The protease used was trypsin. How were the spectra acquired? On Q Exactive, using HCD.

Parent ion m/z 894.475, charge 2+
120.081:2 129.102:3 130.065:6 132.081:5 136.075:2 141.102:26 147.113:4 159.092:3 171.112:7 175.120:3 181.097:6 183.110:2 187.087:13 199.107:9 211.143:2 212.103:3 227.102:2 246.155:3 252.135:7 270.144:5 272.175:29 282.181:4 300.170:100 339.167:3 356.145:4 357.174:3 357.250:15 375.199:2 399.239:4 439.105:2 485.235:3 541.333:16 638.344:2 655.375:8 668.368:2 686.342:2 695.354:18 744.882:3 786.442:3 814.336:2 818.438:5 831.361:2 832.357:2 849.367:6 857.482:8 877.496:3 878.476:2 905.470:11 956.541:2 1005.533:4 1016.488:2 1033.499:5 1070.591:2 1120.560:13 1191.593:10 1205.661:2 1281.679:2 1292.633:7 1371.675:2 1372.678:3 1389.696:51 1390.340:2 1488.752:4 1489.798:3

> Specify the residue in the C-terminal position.
Lysine, i.e. K.

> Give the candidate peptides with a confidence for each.
LWVPTASQSYNPSPLK, probability 0.99

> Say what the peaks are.
129.102 y1-H2O, 136.075 immonium Y, 147.113 y1, 159.092 immonium W, 171.112 int. PT-CO, 181.097 int. PT-H2O, 199.107 int. PT, 211.143 int. PL, 212.103 int. NP, 252.135 int. PTA-H2O, 270.144 int. PTA, 272.175 a2, 300.170 b2, 357.174 int. PTAS, 357.250 y3, 399.239 b3, 485.235 int. PTASQ, 541.333 y5, 638.344 y6-NH3, 655.375 y6, 668.368 b6, 686.342 y13-H2O^2, 695.354 y13^2, 744.882 y14^2, 818.438 y7, 905.470 y8, 1016.488 y9-NH3, 1120.560 y10, 1191.593 y11, 1292.633 y12, 1371.675 y13-H2O, 1372.678 y13-NH3, 1389.696 y13, 1488.752 y14

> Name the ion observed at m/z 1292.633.
The peak at m/z 1292.633 is y12: the last 12 residues (TASQSYNPSPLK), charge 1+.